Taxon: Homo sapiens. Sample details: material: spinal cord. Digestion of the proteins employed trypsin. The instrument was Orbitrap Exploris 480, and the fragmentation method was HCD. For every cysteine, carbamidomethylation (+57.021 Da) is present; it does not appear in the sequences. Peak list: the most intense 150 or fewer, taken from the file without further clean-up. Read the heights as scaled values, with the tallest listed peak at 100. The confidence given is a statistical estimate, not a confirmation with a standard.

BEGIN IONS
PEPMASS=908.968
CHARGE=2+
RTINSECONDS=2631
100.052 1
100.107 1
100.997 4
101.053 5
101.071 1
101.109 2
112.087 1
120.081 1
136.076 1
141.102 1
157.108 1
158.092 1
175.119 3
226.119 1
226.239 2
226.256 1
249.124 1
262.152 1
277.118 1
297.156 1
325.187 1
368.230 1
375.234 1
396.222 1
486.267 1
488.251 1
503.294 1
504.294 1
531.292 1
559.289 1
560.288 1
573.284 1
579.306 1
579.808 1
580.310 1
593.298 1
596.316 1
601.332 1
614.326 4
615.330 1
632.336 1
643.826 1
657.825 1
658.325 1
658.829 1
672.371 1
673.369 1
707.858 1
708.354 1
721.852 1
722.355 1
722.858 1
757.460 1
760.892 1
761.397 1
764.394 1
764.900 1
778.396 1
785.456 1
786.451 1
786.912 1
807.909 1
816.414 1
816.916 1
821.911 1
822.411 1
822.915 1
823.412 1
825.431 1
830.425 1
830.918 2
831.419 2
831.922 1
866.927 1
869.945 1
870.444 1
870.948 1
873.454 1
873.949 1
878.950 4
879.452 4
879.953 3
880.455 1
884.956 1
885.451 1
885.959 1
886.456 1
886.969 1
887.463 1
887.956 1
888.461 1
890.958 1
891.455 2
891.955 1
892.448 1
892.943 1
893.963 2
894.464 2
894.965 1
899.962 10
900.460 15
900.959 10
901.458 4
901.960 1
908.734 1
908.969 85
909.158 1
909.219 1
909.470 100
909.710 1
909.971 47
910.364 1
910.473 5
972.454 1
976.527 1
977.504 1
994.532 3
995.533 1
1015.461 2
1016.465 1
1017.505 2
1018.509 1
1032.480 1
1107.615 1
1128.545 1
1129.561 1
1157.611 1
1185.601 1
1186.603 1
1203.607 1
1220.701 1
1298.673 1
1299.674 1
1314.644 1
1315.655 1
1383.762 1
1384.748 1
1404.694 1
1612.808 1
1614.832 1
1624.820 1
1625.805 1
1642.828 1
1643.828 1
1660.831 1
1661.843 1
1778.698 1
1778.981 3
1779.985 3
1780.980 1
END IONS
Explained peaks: nothing assigned
Proposed peptides: no peptide assigned
Precursor neutral mass: 1815.921 Da